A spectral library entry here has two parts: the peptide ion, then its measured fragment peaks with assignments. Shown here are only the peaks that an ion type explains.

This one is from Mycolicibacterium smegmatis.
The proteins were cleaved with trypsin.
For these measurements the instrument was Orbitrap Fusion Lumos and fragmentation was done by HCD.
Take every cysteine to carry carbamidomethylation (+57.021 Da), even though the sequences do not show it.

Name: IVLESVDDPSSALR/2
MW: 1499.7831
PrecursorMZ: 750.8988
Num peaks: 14
175.118 10 y1
185.164 55 a2
213.159 63 b2
215.138 19 internal LE-28
243.133 34 internal LE
326.242 18 b3
524.307 10 b5-18
630.355 100 y6
745.380 18 y7
860.408 53 y8
959.478 26 y9
1046.508 47 y10
1175.548 19 y11
1288.630 17 y12
Est. probability: 99%

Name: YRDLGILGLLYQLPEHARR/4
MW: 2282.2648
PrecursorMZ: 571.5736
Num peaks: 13
175.119 10 y1
439.750 18 y7(2+)
503.777 23 y8(2+)
585.309 92 y9(2+)
605.300 33 b5
641.852 60 y10(2+)
690.388 25 a6
718.384 48 b6
726.903 91 y12(2+)
727.405 100 y12(2+) iso1
831.466 16 b7
888.486 36 b8
1001.571 18 b9
Est. probability: 99%

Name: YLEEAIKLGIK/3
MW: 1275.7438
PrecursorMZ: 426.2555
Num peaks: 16
129.102 15 y1-18
130.086 13 y1-17
136.075 100 imm. Y
147.112 14 y1
215.137 18 internal LE-28
243.133 14 internal LE
249.158 35 a2
317.218 12 y3
430.300 16 y4
500.802 8 y9(2+)
557.344 11 y10(2+)
558.394 14 y5
671.479 7 y6
742.515 19 y7
871.551 9 y8
1000.597 7 y9
Est. probability: 99%